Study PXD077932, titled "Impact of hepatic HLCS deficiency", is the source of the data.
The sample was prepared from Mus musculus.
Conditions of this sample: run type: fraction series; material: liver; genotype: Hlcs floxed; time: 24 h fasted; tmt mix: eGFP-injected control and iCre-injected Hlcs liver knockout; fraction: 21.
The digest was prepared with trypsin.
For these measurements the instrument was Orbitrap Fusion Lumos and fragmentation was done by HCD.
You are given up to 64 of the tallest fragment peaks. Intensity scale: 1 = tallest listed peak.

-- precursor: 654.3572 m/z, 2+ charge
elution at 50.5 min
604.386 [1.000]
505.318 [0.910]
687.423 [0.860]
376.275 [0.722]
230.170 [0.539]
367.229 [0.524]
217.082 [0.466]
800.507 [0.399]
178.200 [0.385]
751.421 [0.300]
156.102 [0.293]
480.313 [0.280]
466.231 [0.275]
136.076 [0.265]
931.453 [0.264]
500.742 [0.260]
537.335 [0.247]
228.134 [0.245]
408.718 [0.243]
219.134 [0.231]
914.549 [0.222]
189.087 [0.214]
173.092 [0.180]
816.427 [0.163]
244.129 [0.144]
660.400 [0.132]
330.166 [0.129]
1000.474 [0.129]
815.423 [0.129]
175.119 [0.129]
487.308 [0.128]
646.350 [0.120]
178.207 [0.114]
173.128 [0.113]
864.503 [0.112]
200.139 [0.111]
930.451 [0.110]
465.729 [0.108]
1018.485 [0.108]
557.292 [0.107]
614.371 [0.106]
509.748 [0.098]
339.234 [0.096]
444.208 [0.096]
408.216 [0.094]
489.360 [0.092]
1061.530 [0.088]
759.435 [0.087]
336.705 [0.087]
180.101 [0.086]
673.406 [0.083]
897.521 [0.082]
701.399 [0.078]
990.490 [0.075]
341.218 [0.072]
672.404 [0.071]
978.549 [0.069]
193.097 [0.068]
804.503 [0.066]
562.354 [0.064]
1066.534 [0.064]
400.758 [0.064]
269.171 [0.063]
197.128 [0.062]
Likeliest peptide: SELNLM[Oxidation]VEK[TMT6plex]
Reliability: confident
Elemental formula: C53[13C]4H99N12[15N]O19S
Calculated mass: 1306.7005 Da
Precursor mass error: -0.5 ppm
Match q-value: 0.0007
Source protein: Microtubule-actin cross-linking factor 1, isoforms 1/2/3/4 (Macf1, Q9QXZ0)
Protein positions: 1133-1141
Taxon: Mus musculus
Measured neutral mass: 1306.700 Da
Residues the ladder does not order: S1-E2
Matched peaks:
189.087,a2
217.082,b2
230.170,whole tag
330.166,b3
341.218,int. LNL
376.275,y1
444.208,b4
487.308,y2-H2O
505.318,y2
557.292,b5
604.386,y3
687.423,y4-CH4SO
751.421,y4
800.507,y5-CH4SO
864.503,y5
914.549,y6-CH4SO
978.549,y6